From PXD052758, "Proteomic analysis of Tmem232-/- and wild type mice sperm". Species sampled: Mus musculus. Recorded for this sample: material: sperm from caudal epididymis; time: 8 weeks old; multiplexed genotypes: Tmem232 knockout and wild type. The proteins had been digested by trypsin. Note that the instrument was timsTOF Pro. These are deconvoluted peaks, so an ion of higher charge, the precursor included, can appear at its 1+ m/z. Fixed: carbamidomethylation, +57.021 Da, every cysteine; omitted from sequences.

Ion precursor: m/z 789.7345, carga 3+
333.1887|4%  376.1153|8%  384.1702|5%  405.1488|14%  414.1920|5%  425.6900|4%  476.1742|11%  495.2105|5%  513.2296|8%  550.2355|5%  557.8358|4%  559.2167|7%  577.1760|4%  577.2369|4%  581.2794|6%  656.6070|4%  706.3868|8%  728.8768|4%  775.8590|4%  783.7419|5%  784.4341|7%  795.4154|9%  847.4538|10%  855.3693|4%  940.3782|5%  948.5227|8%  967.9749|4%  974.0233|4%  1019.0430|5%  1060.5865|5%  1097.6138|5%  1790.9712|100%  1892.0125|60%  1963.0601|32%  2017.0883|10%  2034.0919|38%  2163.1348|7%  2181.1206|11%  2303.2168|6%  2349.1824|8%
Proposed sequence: GEM(ox)AATPAGFAHLTHLLMGLAGGK - 0.90
Mods: oxidation on M3
Error: -2.5 ppm
Intensity explained: 72%
Precursor neutral mass: 2366.182 Da
Order taken from the database: G1-E2, A8-L13, T14-K24
Annotation: {"1097.6138": "y11", "847.4538": "y17 2+", "1790.9712": "y18", "1892.0125": "y19", "1963.0601": "y20", "2034.0919": "y21", "2181.1206": "y22", "405.1488": "b4", "476.1742": "b5", "577.2369": "b6", "2017.0883": "y21-NH3", "2163.1348": "y22-H2O", "513.2296": "b6-CH4SO", "559.2167": "b6-H2O", "783.7419": "p-H2O 3+", "581.2794": "int(PAGFAH)"}